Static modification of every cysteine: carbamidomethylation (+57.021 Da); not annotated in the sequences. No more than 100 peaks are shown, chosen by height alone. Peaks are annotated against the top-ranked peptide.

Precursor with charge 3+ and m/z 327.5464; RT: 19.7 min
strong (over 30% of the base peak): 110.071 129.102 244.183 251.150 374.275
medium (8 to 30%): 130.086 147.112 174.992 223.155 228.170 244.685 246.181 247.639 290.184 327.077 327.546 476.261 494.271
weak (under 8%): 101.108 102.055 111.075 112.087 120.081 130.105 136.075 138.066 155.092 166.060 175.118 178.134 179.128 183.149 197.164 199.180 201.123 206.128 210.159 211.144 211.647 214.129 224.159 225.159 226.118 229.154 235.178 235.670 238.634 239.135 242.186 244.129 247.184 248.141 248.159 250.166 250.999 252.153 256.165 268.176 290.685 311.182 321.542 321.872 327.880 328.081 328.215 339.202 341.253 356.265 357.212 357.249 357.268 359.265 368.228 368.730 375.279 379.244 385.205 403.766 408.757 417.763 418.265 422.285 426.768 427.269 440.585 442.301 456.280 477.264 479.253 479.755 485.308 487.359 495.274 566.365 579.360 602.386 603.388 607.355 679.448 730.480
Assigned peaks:
147.112  y_1
246.181  y_2
374.275  y_3
487.359  y_4
244.183  y_4^2
602.386  y_5
730.480  y_6
422.285  y_7^2
251.150  b_2
379.244  b_3
494.271  b_4
247.639  b_4^2
607.355  b_5
368.228  b_6^2
417.763  b_7^2
129.102  y_1-18
130.086  y_1-17
228.170  y_2-18
229.154  y_2-17
356.265  y_3-18
357.249  y_3-17
179.128  y_3-17^2
235.670  y_4-17^2
476.261  b_4-18
238.634  b_4-18^2
408.757  b_7-18^2
223.155  a_2
579.360  a_5
321.542  precursor-18^3
321.872  precursor-17^3
327.546  precursor^3
242.186  int(LK)
244.129  int(KD)
341.253  int(IKV)
357.212  int(LKD)
456.280  int(DIKV)
485.308  int(KDIK)
101.108  imm K
110.071  imm H
111.075  imm H+i
130.105  y_1-18+i
224.159  a_2+i
239.135  b_4-18^2+i
244.685  y_4^2+i
247.184  y_2+i
248.141  b_4^2+i
252.153  b_2+i
327.880  precursor^3+i
328.215  precursor^3+2i
357.268  y_3-18+i
368.730  b_6^2+i
375.279  y_3+i
418.265  b_7^2+i
477.264  b_4-18+i
495.274  b_4+i
603.388  y_5+i
Rank 1: HLKDIKVK
P(correct): 0.99
Also possible: none found
Molecular formula: C45H81N13O11; Calculated mass: 979.6179 Da; Precursor mass error: -0.5 ppm; Bonds covered: 7 of 7; Protein: Nucleosome assembly protein 1-like 1 (NAP1L1, P55209); Position in protein: 195-202; Organism: Homo sapiens; Neutral mass: 979.617 Da; Residues whose order the peaks leave open: none

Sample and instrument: This sample is of Homo sapiens origin. The digest was prepared with trypsin. Tandem mass spectra were obtained by HCD.